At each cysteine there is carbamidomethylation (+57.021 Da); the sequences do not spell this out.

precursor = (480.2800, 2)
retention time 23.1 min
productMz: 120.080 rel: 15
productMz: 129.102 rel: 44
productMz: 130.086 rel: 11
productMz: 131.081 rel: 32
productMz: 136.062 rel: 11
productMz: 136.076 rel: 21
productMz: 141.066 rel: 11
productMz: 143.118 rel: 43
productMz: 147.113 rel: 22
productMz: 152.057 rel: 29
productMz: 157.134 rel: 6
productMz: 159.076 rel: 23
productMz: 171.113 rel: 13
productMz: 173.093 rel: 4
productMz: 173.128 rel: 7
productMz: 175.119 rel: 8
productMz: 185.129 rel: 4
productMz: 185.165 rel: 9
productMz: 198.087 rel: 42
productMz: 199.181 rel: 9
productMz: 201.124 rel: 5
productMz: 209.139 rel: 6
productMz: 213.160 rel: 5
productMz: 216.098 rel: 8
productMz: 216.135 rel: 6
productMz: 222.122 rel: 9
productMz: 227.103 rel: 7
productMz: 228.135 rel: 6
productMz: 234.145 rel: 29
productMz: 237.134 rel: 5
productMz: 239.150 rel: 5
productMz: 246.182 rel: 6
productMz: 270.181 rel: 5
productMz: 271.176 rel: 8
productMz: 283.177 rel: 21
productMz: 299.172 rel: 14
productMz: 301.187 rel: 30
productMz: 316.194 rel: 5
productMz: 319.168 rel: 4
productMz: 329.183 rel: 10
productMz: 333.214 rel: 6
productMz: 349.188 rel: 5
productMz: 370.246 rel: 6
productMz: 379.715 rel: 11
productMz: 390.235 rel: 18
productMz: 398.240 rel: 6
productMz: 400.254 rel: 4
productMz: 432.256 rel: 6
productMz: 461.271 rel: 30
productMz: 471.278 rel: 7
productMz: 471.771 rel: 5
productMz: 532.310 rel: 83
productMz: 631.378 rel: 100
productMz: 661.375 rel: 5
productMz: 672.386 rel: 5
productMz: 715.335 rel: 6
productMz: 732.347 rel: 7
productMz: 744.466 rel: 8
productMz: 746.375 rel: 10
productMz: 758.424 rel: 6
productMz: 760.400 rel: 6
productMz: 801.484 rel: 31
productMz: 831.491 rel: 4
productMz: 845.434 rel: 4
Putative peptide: GTGIVAAGVSK
Confidence: 99%
Modified residues: none; Elemental formula: C41H74N12O14; Calculated monoisotopic mass: 958.5447 Da; Precursor error: +0.7 ppm; Matched intensity: 70%; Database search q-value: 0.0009; Measured neutral mass: 958.545 Da; Residues the ladder does not order: G1-T2
Peak assignments:
y1-H2O	129.10
y1-NH3	130.09
a2	131.08
b2-H2O	141.07
internal GI-CO	143.12
y1	147.11
b2	159.08
internal GI	171.11
internal IV-CO	185.17
b3-H2O	198.09
internal IV	213.16
b3	216.10
y2-H2O	216.14
internal AGV	228.14
y2	234.15
internal GIV	270.18
internal VAAG	299.17
a4	301.19
y7 2+	316.19
b4	329.18
y3	333.21
y4	390.24
y5	461.27
p-H2O 2+	471.28
p-NH3 2+	471.77
y6	532.31
y7	631.38
y8	744.47
y9	801.48

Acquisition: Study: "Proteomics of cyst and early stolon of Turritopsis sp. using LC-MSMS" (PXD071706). Sample details: organism: Turritopsis sp; material: early stolon; treatment: mechanical injury. The sample was digested using trypsin. Recorded with HCD fragmentation (instrument: LTQ Orbitrap).